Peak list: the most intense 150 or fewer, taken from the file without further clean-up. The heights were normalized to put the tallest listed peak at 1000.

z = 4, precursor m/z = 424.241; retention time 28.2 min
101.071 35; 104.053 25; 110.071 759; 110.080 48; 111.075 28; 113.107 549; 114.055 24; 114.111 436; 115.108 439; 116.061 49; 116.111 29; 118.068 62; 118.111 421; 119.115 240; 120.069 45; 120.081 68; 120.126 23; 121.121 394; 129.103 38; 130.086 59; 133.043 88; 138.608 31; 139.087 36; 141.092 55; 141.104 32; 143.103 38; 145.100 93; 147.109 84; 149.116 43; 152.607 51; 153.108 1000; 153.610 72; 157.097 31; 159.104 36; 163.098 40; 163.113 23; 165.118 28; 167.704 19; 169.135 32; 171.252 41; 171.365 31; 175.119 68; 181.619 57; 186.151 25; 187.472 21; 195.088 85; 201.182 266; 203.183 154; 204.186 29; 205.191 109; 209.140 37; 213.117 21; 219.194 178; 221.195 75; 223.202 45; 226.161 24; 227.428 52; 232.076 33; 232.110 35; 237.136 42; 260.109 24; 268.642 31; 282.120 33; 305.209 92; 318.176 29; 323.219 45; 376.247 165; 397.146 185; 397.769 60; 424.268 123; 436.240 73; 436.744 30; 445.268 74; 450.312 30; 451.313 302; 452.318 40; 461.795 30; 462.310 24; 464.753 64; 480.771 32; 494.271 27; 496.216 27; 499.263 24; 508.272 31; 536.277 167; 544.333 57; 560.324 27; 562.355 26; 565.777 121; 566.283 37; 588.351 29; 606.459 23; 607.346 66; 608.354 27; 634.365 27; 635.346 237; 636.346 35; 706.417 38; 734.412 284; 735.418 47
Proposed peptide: [+304.2054]-AC[+57.0215]VVHGSDLK[+304.2054]
Match confidence: 99%
PTMs: an iTRAQ 8-plex tag on the N-terminus, carbamidomethylation on C2 and an iTRAQ 8-plex tag on K10
Theoretical neutral mass: 1692.9442 Da
Matched intensity: 56%
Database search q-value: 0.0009
Precursor neutral mass: 1692.935 Da
Order not shown by the fragments: S7-D8
Annotated peaks: 451.313: y(1)+, 226.161: y(1)++, 480.771: y(6)++, 376.247: b(1)+, 536.277: b(2)+, 635.346: b(3)+, 734.412: b(4)+, 436.240: b(5)++, 464.753: b(6)++, 565.777: b(8)++, 499.263: b(7)-H2O++, 607.346: a(3)+, 706.417: a(4)+, 282.120: internal HGS, 397.146: internal HGSD, 110.071: H immonium, 133.043: C(cam) immonium, 305.209: whole tag, 113.107: reporter ion, 114.111: reporter ion, 115.108: reporter ion, 116.111: reporter ion, 118.111: reporter ion, 119.115: reporter ion, 121.121: reporter ion, 111.075: H immonium isotope, 436.744: b(5)++ isotope, 452.318: y(1)+ isotope, 566.283: b(8)++ isotope, 608.354: a(3)+ isotope, 636.346: b(3)+ isotope, 735.418: b(4)+ isotope

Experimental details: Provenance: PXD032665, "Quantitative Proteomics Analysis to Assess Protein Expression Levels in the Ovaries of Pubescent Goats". The sample analysed here came from Capra hircus. The sample: strain: Anhui white goat; material: ovary; itraq mix: prepubertal and pubertal ovaries. The proteins were cleaved with trypsin. Data acquired on Q Exactive HF.